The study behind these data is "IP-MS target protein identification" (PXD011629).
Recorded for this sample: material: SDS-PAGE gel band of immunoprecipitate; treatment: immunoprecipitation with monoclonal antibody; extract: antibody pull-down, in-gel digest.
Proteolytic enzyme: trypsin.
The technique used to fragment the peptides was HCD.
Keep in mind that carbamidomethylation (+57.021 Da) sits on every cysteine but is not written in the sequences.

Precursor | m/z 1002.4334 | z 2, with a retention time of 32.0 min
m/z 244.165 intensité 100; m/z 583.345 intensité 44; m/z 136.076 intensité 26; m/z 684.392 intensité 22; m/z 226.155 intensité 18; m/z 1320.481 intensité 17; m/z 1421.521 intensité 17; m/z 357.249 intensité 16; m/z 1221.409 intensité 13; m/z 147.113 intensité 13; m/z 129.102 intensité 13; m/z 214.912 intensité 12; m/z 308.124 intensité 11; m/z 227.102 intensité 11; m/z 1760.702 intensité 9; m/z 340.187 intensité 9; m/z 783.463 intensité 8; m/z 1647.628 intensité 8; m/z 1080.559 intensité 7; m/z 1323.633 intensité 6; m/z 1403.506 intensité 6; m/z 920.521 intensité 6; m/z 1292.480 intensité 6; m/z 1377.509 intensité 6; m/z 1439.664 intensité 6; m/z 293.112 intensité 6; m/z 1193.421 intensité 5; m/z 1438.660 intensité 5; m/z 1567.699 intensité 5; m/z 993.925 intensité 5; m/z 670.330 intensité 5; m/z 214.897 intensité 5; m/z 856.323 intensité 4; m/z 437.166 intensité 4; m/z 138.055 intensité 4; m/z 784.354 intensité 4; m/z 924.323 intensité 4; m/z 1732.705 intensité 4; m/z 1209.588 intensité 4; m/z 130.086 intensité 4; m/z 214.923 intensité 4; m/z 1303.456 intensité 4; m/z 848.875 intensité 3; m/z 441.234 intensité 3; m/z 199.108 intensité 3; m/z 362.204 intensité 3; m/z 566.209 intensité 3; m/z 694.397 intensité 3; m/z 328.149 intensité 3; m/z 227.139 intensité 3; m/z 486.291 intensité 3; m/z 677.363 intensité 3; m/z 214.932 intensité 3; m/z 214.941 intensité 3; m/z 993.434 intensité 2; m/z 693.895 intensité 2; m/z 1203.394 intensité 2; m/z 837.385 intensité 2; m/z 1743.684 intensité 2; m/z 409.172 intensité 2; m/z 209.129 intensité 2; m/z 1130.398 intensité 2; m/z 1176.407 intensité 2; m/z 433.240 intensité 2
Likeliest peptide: SGYEEDNECHVTPELPK (0.99)
PTMs: only the fixed ones | Calculated mass: 2002.8578 Da | Precursor error: -2.8 ppm | Explained intensity: 88% | Bond coverage: 14 of 16 | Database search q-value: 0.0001 | Taxon: Homo sapiens | Order taken from the database: S1-Y3
Fragment assignments:
* 129.102 = y1-H2O
* 130.086 = y1-NH3
* 136.076 = immonium Y
* 147.113 = y1
* 199.108 = internal TP
* 226.155 = y2-H2O
* 227.102 = internal PE
* 227.139 = y2-NH3
* 244.165 = y2
* 293.112 = internal YE
* 308.124 = b3
* 328.149 = internal TPE
* 340.187 = internal PEL
* 357.249 = y3
* 409.172 = a4
* 437.166 = b4
* 441.234 = internal TPEL
* 486.291 = y4
* 566.209 = b5
* 583.345 = y5
* 684.392 = y6
* 783.463 = y7
* 784.354 = y13++
* 848.875 = y14++
* 920.521 = y8
* 924.323 = b8
* 993.434 = precursor-H2O++
* 993.925 = precursor-NH3++
* 1080.559 = y9
* 1193.421 = a10
* 1203.394 = b10-H2O
* 1209.588 = y10
* 1221.409 = b10
* 1292.480 = a11
* 1303.456 = b11-NH3
* 1320.481 = b11
* 1323.633 = y11
* 1403.506 = b12-H2O
* 1421.521 = b12
* 1438.660 = y12
* 1439.664 = y12 isotope
* 1567.699 = y13
* 1647.628 = b14
* 1732.705 = a15
* 1743.684 = b15-NH3
* 1760.702 = b15